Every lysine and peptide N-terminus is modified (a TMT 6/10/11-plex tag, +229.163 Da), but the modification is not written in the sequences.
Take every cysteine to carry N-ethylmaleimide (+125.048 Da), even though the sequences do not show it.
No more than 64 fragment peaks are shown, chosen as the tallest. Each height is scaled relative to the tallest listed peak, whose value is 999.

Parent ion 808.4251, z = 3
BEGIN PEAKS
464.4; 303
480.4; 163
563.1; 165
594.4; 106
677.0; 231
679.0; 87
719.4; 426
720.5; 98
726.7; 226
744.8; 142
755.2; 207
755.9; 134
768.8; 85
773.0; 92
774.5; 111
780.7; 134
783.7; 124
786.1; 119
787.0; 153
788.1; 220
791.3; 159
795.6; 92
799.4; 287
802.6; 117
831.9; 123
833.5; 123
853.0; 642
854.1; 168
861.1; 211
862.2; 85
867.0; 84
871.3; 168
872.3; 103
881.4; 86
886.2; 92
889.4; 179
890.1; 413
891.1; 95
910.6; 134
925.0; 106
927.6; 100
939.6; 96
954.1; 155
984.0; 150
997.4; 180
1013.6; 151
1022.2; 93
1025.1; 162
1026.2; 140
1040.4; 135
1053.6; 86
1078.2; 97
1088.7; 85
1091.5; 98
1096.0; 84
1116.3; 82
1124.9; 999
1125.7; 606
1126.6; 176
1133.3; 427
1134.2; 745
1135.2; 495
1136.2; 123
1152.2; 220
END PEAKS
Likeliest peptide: NLFDMCGISEAQLKDR, probability 99%
Modified residues: only the fixed ones | Intensity explained: 22% | Cleavages seen: 6 of 15 | From protein: Actin nucleation-promoting factor WASL (Wasl, Q91YD9) | Location: 231-246 | Precursor neutral mass: 2422.253 Da | Order not shown by the fragments: M5-S9, E10-D15
Fragment assignments:
719.4 → b4
720.5 → b4 13C
802.6 → precursor-H2O+++
853.0 → y12++
910.6 → y13++
984.0 → y14++
1040.4 → y15++
1088.7 → y7
1124.9 → b15++

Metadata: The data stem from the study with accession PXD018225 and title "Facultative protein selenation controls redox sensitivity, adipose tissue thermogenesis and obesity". The biological source of the sample is Mus musculus. Protein cleavage by trypsin. Which instrument and fragmentation? LTQ Orbitrap Velos and CID. Fragment m/z values are accurate only to about 0.5.